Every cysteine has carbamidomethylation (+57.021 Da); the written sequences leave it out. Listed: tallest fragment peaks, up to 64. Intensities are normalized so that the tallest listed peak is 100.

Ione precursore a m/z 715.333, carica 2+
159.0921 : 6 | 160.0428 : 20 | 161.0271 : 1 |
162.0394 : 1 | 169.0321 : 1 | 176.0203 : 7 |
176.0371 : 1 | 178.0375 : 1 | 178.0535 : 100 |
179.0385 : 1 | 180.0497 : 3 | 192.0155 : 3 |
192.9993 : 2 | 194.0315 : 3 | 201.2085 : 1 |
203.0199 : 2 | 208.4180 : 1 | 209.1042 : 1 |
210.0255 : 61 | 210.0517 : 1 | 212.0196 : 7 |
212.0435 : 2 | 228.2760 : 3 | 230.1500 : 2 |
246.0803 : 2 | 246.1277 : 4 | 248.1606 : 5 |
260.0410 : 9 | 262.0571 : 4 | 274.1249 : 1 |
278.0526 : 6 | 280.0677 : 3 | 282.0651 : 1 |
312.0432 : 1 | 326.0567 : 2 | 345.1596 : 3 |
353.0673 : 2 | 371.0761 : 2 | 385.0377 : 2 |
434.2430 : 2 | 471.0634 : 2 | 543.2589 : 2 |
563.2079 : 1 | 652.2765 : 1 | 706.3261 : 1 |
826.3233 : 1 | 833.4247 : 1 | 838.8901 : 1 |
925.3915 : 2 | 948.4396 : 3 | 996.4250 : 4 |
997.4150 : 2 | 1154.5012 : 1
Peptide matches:
1. CLAHN(+0.98)GGDVAWTK - high, 90%
Modified residues: deamidation on N5; Molecular formula: C61H92N18O20S; Monoisotopic mass: 1428.6456 Da; Bond coverage: 8 of 12; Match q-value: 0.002; Measured neutral mass: 1428.651 Da
Interpreted peaks: 248.1606 y2, 434.2430 y3, 833.4247 y8, 948.4396 y9, 543.2589 y10 2+, 274.1249 b2, 345.1596 b3, 826.3233 b8, 925.3915 b9, 996.4250 b10, 230.1500 y2-H2O, 246.1277 a2, 706.3261 p-H2O 2+, 159.0921 Imm-W

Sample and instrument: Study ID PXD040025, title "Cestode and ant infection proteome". The sample originates from Temnothorax nylanderi. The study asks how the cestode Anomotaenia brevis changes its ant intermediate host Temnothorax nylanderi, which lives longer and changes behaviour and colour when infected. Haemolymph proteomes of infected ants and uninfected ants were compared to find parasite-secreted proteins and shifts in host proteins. Digestion protease: trypsin. Instrument: Q Exactive HF (fragmentation by HCD).